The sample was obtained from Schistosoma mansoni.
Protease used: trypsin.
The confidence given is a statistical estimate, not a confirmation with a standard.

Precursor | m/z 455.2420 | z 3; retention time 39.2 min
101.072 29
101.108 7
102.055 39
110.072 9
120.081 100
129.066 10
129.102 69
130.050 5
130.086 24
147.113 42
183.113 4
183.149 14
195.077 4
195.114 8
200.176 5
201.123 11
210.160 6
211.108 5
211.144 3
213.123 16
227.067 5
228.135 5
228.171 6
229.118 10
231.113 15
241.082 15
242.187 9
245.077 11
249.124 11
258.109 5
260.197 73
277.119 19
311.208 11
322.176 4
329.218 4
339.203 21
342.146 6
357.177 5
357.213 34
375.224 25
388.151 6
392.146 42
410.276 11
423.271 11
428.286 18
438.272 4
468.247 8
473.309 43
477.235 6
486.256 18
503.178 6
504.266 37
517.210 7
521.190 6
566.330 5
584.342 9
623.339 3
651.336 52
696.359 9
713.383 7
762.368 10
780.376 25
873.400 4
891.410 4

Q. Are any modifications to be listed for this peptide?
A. The answer is no.

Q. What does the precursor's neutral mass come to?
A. 1362.704 Da, the result of (m/z minus 1.00728) times 3.

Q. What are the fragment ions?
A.
101.072  Imm-Q
101.108  a(1)
102.055  Imm-E
120.081  Imm-F
129.102  y(1)-H2O
130.086  y(1)-NH3
147.113  y(1)
200.176  a(2)
201.123  internal VE-CO
210.160  b(2)-H2O
211.108  internal VE-H2O
211.144  b(2)-NH3
227.067  internal ED-H2O
228.135  internal VQ
228.171  b(2)
229.118  internal VE
242.187  y(2)-H2O
245.077  internal ED
249.124  internal EF-CO
258.109  internal QE
260.197  y(2)
277.119  internal EF
329.218  a(3)
339.203  b(3)-H2O
357.177  internal EVQ
357.213  b(3)
375.224  y(3)
392.146  internal FED
438.272  b(4)-H2O
486.256  y(4)-H2O
504.266  y(4)
521.190  internal EFED
566.330  b(5)-H2O
584.342  b(5)
651.336  y(5)
696.359  b(6)-NH3
713.383  b(6)
762.368  y(6)-H2O
780.376  y(6)
891.410  y(7)-NH3

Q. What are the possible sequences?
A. KVEVQEFEDIK
Confidence: 99%

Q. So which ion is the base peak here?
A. The peak at m/z 120.081 comes from Imm-F, that is, the immonium ion of phenylalanine.

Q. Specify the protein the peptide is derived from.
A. Set, putative (G4LY72), residues 104 to 114 (other genes whose proteins hold it: 1).

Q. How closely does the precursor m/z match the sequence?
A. The theoretical value, m/z 455.2416, yields a relative error of +0.8 ppm.

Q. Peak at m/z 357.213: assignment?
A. The ion at m/z 357.213 is b(3), corresponding to the first 3 residues (KVE), charge 1+.